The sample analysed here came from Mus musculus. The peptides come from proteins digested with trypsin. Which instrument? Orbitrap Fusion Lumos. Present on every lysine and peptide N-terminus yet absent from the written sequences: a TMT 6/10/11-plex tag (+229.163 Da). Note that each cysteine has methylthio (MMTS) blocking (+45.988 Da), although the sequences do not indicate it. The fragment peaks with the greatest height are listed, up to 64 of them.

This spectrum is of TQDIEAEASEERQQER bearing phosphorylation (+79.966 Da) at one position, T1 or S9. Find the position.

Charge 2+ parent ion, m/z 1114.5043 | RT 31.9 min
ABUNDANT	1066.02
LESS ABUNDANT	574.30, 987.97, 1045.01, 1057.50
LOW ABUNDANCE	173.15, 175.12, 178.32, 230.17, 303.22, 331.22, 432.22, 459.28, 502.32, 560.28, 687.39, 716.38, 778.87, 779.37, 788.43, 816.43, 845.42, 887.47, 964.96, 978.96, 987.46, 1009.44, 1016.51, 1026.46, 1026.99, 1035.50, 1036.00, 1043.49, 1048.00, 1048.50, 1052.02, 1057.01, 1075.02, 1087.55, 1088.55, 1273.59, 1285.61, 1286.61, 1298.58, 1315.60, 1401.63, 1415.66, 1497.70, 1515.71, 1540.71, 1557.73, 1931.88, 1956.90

What is seen for b(3) at 574.30, b(5) at 816.43 and b(7) at 1016.51 fits S9 and does not fit T1. The modification sits at S9, so the peptide is TQDIEAEAS[+79.9663]EERQQER.

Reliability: high
Peak annotations:
y(1): 175.12
tag ion: 230.17
a(1): 303.22
b(1): 331.22
y(3): 432.22
b(2): 459.28
y(4): 560.28
b(3): 574.30
b(4): 687.39
y(5): 716.38
y(13)-H3PO4 2+: 778.87
a(5): 788.43
b(5): 816.43
y(6): 845.42
b(6): 887.47
b(7): 1016.51
y(8)-H3PO4: 1043.49
b(8): 1087.55
b(8) isotope: 1088.55
b(10)-H3PO4: 1285.61
b(10)-H3PO4 isotope: 1286.61